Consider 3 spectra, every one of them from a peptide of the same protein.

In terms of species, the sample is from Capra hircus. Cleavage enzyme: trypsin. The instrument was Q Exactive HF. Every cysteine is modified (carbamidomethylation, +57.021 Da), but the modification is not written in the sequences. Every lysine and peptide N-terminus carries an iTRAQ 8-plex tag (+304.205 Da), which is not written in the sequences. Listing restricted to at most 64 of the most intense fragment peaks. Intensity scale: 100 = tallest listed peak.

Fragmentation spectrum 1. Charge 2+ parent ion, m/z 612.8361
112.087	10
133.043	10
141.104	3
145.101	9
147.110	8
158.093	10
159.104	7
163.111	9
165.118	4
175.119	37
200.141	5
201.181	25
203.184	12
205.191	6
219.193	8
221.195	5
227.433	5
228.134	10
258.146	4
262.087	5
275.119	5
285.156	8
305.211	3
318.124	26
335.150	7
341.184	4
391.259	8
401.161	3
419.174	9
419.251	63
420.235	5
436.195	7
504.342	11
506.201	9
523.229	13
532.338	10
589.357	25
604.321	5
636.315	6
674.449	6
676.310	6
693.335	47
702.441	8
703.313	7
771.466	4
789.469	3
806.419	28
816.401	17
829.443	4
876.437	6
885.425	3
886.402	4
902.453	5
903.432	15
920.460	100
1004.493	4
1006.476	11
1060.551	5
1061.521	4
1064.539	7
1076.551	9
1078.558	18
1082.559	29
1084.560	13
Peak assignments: y_1 175.12, y_2 335.15, y_3 436.20, y_4 523.23, y_5 636.32, y_6 693.34, y_7 806.42, b_1 419.25, b_2 532.34, b_3 589.36, b_4 702.44, b_5 789.47, y_1-NH3 158.09, y_2-NH3 318.12, y_3-NH3 419.17, y_4-NH3 506.20, y_6-NH3 676.31, b_5-H2O 771.47, a_1 391.26, a_2 504.34, a_4 674.45, precursor-NH3++ 604.32, int. GLS 258.15, int. TC 262.09, Imm-R-NH3 112.09, Imm-C(cam) 133.04, tag ion 305.21
Match: NIGLSTCR (firm)

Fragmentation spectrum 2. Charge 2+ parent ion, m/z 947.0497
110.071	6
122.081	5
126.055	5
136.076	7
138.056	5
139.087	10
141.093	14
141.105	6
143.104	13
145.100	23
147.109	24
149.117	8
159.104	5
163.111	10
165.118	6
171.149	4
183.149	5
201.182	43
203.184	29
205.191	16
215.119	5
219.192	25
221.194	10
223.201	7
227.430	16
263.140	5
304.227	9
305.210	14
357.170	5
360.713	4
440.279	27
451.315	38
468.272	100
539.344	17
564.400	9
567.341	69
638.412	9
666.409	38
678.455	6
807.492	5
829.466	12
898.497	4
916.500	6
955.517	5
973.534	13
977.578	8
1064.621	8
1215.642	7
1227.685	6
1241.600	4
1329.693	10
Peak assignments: y_1 451.32, y_2 564.40, y_3 678.46, y_4 807.49, y_6 977.58, y_7 1064.62, y_8 1227.69, b_1 468.27, b_2 567.34, b_3 666.41, b_4 829.47, b_5 916.50, b_6 973.53, b_8 1215.64, b_9 1329.69, b_5-H2O 898.50, b_6-H2O 955.52, a_1 440.28, a_2 539.34, a_3 638.41, int. VY 263.14, Imm-Y 136.08, tag ion 305.21
Match: YVVYSGLENIK (firm)

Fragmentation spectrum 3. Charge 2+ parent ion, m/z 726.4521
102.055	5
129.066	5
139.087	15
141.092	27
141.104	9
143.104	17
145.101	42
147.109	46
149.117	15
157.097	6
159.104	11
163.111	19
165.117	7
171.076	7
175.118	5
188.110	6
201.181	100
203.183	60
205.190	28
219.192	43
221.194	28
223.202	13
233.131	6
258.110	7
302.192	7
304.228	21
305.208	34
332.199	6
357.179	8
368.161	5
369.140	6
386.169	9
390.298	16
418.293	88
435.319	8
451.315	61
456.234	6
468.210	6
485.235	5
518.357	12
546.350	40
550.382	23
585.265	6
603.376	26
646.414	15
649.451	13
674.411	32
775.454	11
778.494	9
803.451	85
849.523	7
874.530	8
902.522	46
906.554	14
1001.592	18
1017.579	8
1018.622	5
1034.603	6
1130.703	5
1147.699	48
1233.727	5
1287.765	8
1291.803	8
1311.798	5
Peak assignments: y_1 451.32, y_2 550.38, y_3 649.45, y_4 778.49, y_5 849.52, y_6 906.55, y_7 1034.60, b_1 418.29, b_2 546.35, b_3 603.38, b_4 674.41, b_5 803.45, b_6 902.52, b_7 1001.59, y_7-NH3 1017.58, a_1 390.30, a_2 518.36, a_4 646.41, a_5 775.45, a_6 874.53, Imm-E 102.06, tag ion 305.21
Match: LQGAEVVK (firm)

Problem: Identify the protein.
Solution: NmrA-like family domain-containing protein 1 (NMRAL1, A0A8C2RGH6).

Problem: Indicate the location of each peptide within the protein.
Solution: LQGAEVVK (242-249), YVVYSGLENIK (301-311), NIGLSTCR (404-411).

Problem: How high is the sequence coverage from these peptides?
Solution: They account for 27 of the protein's 492 residues (5%).